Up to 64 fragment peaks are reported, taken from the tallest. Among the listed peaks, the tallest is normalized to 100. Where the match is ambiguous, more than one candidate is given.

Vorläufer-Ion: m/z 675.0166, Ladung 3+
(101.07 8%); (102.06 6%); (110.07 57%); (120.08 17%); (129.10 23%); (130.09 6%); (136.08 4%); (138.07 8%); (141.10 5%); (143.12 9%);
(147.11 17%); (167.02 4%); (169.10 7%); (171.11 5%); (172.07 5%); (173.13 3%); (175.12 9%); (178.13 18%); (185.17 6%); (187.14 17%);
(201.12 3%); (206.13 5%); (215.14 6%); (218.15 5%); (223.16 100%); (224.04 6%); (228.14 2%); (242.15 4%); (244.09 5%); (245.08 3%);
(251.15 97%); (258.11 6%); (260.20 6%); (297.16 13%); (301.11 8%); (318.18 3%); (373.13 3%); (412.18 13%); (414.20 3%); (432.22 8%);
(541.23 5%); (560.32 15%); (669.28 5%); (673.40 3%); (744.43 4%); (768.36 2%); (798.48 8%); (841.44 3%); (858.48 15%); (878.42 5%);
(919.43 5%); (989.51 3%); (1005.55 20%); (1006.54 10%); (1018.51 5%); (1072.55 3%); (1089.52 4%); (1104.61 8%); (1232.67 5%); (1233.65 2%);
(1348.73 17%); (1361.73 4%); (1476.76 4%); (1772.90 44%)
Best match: HLPAQDEQVFNAIKNE(me)R (confidence 0.90)
PTMs: methylation on E16 | Elemental formula: C88H139N27O28 | Theoretical neutral mass: 2022.0283 Da | Error: -0.2 ppm | Explained intensity: 69% | Cleavages seen: 13 of 16 | Species: Bacillus subtilis
Fragment matches:
ion	m/z
y(1)	175.12
y(2)	318.18
y(3)	432.22
y(4)	560.32
y(5)	673.40
y(6)	744.43
y(7)	858.48
y(8)	1005.55
y(9)	1104.61
y(10)	1232.67
y(11)	1361.73
y(12)	1476.76
y(15)	1772.90
b(2)	251.15
b(8)	919.43
b(9)	1018.51
b(4)-H2O++	201.12
a(2)	223.16
int. PA-CO	141.10
int. PA	169.10
int. QV	228.14
int. QD	244.09
int. DE	245.08
int. EQ	258.11
int. PAQ	297.16
int. QDE	373.13
int. PAQD	412.18
int. PAQDE	541.23
int. PAQDEQ	669.28
imm Q	101.07
imm E	102.06
imm H	110.07
imm F	120.08

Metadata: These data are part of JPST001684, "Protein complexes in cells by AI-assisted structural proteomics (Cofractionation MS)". The sample was prepared from Bacillus subtilis subsp. subtilis str. 168. Sample conditions: strain: 168. Protease used: trypsin. The measurements were made on Q Exactive.